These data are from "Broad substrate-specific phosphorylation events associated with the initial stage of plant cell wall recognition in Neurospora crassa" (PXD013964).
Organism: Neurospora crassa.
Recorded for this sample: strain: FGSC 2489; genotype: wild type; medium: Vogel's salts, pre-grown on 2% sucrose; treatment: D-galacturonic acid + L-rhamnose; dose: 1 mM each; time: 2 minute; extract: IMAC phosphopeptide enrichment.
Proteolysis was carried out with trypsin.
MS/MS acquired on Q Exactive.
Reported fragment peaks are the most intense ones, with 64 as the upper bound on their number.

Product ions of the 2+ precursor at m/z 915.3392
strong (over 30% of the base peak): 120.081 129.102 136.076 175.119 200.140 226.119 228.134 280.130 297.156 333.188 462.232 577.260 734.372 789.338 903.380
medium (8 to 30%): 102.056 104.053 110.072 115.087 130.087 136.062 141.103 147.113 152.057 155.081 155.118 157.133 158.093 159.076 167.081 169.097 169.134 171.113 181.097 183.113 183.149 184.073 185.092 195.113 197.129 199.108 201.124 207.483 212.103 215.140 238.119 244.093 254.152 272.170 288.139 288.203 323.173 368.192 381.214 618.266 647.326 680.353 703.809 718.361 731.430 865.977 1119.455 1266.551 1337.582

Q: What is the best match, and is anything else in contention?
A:
#1 NLS(ph)AFS(ph)FNPDDEGTR [near certain]

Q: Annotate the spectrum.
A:
m/z 175.119: y1+
m/z 333.188: y3+
m/z 462.232: y4+
m/z 577.260: y5+
m/z 789.338: y7+
m/z 903.380: y8+
m/z 228.134: b2+
m/z 158.093: y1-NH3+
m/z 1337.582: y12-H3PO4+
m/z 297.156: b3-H3PO4+
m/z 368.192: b4-H3PO4+
m/z 200.140: a2+
m/z 102.056: immonium E
m/z 120.081: immonium F

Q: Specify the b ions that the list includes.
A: b2.